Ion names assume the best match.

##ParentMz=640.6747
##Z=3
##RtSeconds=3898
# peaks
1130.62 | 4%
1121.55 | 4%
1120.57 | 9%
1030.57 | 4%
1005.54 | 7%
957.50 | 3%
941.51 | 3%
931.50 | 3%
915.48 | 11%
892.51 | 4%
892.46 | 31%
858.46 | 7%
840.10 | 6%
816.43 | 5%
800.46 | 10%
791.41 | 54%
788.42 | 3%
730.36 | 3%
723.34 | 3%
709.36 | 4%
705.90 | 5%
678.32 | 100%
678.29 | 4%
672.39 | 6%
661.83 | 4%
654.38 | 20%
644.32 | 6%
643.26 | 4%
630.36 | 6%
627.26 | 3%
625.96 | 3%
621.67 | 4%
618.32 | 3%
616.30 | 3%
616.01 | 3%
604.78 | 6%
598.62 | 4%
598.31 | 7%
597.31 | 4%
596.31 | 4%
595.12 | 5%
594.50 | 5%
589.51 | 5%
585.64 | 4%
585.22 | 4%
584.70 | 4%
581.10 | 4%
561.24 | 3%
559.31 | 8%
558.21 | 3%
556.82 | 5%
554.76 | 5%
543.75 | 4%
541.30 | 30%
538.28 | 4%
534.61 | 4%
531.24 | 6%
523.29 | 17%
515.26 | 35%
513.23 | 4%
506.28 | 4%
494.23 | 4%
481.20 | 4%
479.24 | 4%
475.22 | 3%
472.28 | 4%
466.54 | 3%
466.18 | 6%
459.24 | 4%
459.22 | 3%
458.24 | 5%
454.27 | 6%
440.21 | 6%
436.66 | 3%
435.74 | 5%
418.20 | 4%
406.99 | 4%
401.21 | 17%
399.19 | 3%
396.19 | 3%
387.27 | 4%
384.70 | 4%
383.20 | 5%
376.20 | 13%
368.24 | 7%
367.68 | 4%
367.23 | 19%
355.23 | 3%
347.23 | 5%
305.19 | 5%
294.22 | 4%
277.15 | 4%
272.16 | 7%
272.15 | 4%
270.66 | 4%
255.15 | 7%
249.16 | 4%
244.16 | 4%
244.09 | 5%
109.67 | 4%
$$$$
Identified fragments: 401.21: y3 +PER; 515.26: y4 +N; 678.32: y5 +Y; 791.41: y6 +L; 892.46: y7 +T; 1005.54: y8 +L; 1120.57: y9 +D; 272.16: b2 +[+57.0215]-IT; 472.28: b4 +IS; 559.31: b5 +S; 672.39: b6 +L; 800.46: b7 +Q; 915.48: b8 +D; 383.20: y3-H2O; 616.30: y10-NH3++; 367.23: b3-H2O; 454.27: b4-H2O; 541.30: b5-H2O; 654.38: b6-H2O; 244.16: a2
Shortlist: {"[+57.0215]-ITISSLQDLTLYNPER": 0.70}

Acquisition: The sample was sourced from Homo sapiens. The sample: strain: FreeStyle 293-F; material: cells; treatment: biotinylated GCGR agonist; dose: 1 µM; time: 10 min. The digest was prepared with trypsin.